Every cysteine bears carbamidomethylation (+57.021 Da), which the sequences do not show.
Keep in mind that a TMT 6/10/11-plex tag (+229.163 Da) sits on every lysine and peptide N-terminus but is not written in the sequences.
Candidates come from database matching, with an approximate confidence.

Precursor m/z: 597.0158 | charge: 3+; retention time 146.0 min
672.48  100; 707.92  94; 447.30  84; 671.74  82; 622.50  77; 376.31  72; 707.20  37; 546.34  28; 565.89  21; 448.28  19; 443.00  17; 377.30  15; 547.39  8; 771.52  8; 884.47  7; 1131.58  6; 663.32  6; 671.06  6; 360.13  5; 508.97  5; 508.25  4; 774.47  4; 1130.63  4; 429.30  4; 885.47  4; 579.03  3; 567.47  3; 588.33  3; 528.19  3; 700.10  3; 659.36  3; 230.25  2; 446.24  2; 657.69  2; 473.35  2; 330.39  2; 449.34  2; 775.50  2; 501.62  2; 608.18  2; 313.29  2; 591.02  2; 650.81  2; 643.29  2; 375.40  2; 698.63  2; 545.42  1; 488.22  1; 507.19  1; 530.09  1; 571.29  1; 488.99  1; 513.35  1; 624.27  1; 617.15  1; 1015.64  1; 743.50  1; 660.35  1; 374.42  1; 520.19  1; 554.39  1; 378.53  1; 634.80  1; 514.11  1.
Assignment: NGIEGALMDLVAK
Conf.: 0.99
Calculated monoisotopic mass: 1788.0221 Da | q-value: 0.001 | Protein match: Enolase superfamily member (PAPYR_2674, A0ABQ8UQX0) | Residues: 130-142 | Residues whose order the peaks leave open: N1-A6
Interpreted peaks:
672.48  100 "unknown"; 707.92  94 "unknown"; 447.30  84 "y2"; 671.74  82 "b11^2"; 622.50  77 "b10^2"; 376.31  72 "y1"; 707.20  37 "b12^2"; 546.34  28 "y3"; 565.89  21 "b9^2"; 448.28  19 "y2 13C"; 443.00  17 "b7^2"; 377.30  15 "y1 13C"; 547.39  8 "y3 13C"; 771.52  8 "b6"; 884.47  7 "b7"; 1131.58  6 "unknown"; 663.32  6 "unknown"; 671.06  6 "unknown"; 360.13  5 "unknown"; 508.97  5 "unknown"; 508.25  4 "b8^2"; 774.47  4 "y5"; 1130.63  4 "b9"; 429.30  4 "y2-18"; 885.47  4 "b7 13C"; 579.03  3 "unknown"; 567.47  3 "unknown"; 588.33  3 "unknown"; 528.19  3 "unknown"; 700.10  3 "unknown"; 659.36  3 "y4"; 230.25  2 "unknown"; 446.24  2 "unknown"; 657.69  2 "unknown"; 473.35  2 "unknown"; 330.39  2 "y4^2"; 449.34  2 "unknown"; 775.50  2 "y5 13C"; 501.62  2 "unknown"; 608.18  2 "unknown"; 313.29  2 "unknown"; 591.02  2 "unknown"; 650.81  2 "unknown"; 643.29  2 "unknown"; 375.40  2 "unknown"; 698.63  2 "unknown"; 545.42  1 "unknown"; 488.22  1 "unknown"; 507.19  1 "unknown"; 530.09  1 "unknown"; 571.29  1 "unknown"; 488.99  1 "unknown"; 513.35  1 "unknown"; 624.27  1 "unknown"; 617.15  1 "unknown"; 1015.64  1 "unknown"; 743.50  1 "unknown"; 660.35  1 "y4 13C"; 374.42  1 "unknown"; 520.19  1 "unknown"; 554.39  1 "unknown"; 378.53  1 "unknown"; 634.80  1 "unknown"; 514.11  1 "unknown".

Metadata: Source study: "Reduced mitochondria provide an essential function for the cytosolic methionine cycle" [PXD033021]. The analysed material came from Paratrimastix pyriformis. Digested with trypsin. The measurements used Orbitrap Fusion as the mass spectrometer and CID for fragmentation. MS2 resolution: low (0.5 m/z tolerance).